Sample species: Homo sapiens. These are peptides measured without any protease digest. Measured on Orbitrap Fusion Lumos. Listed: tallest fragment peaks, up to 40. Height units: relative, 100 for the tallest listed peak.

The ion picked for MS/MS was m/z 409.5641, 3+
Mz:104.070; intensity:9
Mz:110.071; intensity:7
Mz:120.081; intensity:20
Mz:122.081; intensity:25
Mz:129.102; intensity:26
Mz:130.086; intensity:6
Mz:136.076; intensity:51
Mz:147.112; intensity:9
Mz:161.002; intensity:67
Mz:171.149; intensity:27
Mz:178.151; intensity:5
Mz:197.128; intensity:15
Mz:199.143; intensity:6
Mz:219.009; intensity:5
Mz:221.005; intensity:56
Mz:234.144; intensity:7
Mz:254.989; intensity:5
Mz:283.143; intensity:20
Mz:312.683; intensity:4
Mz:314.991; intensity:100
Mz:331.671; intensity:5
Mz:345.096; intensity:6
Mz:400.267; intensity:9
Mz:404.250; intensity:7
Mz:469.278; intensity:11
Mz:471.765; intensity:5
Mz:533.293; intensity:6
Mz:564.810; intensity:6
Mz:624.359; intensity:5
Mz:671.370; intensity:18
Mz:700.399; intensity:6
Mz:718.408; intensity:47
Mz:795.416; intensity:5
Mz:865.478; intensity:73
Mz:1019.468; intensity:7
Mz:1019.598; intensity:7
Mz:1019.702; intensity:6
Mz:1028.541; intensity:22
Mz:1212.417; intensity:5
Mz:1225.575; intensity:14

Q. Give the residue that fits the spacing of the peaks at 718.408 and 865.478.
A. They sit 147.070 apart, and that matches phenylalanine (F) (residue mass 147.068).

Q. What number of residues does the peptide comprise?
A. 11 residues in total.

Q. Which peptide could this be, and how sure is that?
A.
- VVYFGKEGLSK - 99%

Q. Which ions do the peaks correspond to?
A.
147.112  y1
234.144  y2
404.250  y4
533.293  y5
718.408  y7
865.478  y8
1028.541  y9
199.143  b2
129.102  y1-H2O
130.086  y1-NH3
700.399  y7-H2O
171.149  a2
120.081  immonium F
136.076  immonium Y

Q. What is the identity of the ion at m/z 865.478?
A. m/z 865.478 is assigned as y8, that is, the last 8 residues (FGKEGLSK), charge 1+.

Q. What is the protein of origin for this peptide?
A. Chondroitin sulfate N-acetylgalactosaminyltransferase 2 (CSGALNACT2, Q8N6G5), residues 307 to 317.

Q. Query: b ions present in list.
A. b2.

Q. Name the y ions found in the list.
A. y1, y2, y4, y5, y7, y8 and y9.